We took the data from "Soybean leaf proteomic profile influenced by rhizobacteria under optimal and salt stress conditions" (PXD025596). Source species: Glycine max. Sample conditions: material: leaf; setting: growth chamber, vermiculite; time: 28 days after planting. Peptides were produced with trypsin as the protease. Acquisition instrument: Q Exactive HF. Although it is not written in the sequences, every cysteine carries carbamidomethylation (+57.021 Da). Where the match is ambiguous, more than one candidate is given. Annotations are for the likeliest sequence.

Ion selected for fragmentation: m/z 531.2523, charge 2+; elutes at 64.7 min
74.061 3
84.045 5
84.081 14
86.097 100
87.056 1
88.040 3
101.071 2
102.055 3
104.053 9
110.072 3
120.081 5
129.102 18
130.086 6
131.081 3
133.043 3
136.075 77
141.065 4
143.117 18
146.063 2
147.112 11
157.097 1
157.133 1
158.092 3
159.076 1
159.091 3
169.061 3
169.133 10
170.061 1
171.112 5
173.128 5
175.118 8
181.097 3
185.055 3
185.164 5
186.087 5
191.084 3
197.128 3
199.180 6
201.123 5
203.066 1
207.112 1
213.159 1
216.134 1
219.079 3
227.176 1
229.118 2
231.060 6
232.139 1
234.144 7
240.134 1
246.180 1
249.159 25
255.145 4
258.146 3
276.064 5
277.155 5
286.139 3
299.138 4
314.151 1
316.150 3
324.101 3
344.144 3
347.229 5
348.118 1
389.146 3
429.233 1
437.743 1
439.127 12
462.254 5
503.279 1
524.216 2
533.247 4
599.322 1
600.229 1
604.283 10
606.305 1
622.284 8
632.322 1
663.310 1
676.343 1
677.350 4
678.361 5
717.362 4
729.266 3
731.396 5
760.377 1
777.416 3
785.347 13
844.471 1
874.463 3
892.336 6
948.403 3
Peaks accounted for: y1 +K (147.112) | y2 +S (234.144) | y3 +L (347.229) | y4 +D (462.254) | y5 +C (622.284) | y6 +Y (785.347) | y7 +Y (948.403) | b2 +LY (277.155) | y1-H2O (129.102) | y1-NH3 (130.086) | y2-H2O (216.134) | a2 (249.159) | int LS-CO (173.128) | int LS (201.123) | int DL (229.118) | int CD (276.064) | int DLS (316.150) | int YC (324.101) | int CDL (389.146) | int YCD (439.127) | immonium K-NH3 (84.081) | immonium L/I (86.097) | immonium D (88.040) | immonium C(cam) (133.043) | immonium Y (136.075)
Leading candidate: LYYCDLSK
Chance of being right: 99%
Alternatives: none close
Mods: only the fixed ones
Theoretical neutral mass: 1060.4899 Da
Precursor mass error: +0.1 ppm
Share of listed intensity explained: 61%
Backbone bonds with an ion: 7 of 7
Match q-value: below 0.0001
From protein: Prolyl endopeptidase (LOC100776544, I1JSY1)
Residues: 267-274
Stretches of unproven order: none